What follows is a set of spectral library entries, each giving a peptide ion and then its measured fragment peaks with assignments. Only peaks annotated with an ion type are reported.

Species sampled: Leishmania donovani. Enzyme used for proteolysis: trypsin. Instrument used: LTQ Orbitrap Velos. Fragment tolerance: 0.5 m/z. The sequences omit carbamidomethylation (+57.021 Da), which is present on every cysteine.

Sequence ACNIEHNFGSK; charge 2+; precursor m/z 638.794
```text
232.1, 42% (b(2))
438.3, 33% (y(4))
466.3, 14% (y(8)^2+)
552.3, 54% (y(5))
571.3, 12% (b(5)-NH3)
689.4, 29% (y(6))
818.6, 100% (y(7))
931.5, 32% (y(8))
1043.4, 25% (b(9))
1045.5, 37% (y(9))
1130.5, 16% (b(10))
```
Estimated probability: 99%

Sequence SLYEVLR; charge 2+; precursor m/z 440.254
```text
136.0, 3% (imm. Y)
173.0, 50% (a(2))
175.0, 4% (y(1))
201.0, 31% (b(2))
288.2, 11% (y(2))
340.2, 5% (y(5)^2+)
364.2, 10% (b(3))
387.2, 10% (y(3))
493.3, 4% (b(4))
516.3, 23% (y(4))
517.3, 1% (y(4) iso1)
574.3, 3% (b(5)-H2O)
592.4, 5% (b(5))
679.3, 100% (y(5))
680.3, 10% (y(5) iso1)
705.4, 2% (b(6))
```
Estimated probability: 99%

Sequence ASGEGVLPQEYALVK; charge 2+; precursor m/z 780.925
```text
327.1, 2% (b(4)-H2O)
384.1, 4% (b(5)-H2O)
412.3, 4% (y(4)-H2O)
430.2, 3% (y(4))
465.2, 8% (y(8)-H2O^2+)
473.3, 2% (a(6))
483.2, 9% (b(6)-H2O)
501.2, 5% (b(6))
586.4, 3% (a(7))
596.2, 19% (b(7)-H2O)
597.4, 4% (b(7)-H2O iso1)
614.2, 14% (b(7))
947.5, 100% (y(8))
1060.6, 46% (y(9))
1159.7, 3% (y(10))
1216.6, 9% (y(11))
```
Estimated probability: 99%

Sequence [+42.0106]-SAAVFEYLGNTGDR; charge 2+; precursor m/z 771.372
```text
371.3, 44% (b(4))
448.2, 41% (y(4))
518.3, 21% (b(5))
544.4, 51% (y(5)-H2O)
562.2, 49% (y(5))
601.3, 96% (y(6)-H2O)
619.3, 97% (y(6))
647.3, 48% (b(6))
714.3, 23% (y(7)-H2O)
810.4, 100% (b(7))
877.5, 29% (y(8)-H2O)
923.6, 89% (b(8))
980.4, 57% (b(9))
1153.5, 48% (y(10)-H2O)
1195.6, 35% (b(11))
```
Estimated probability: 99%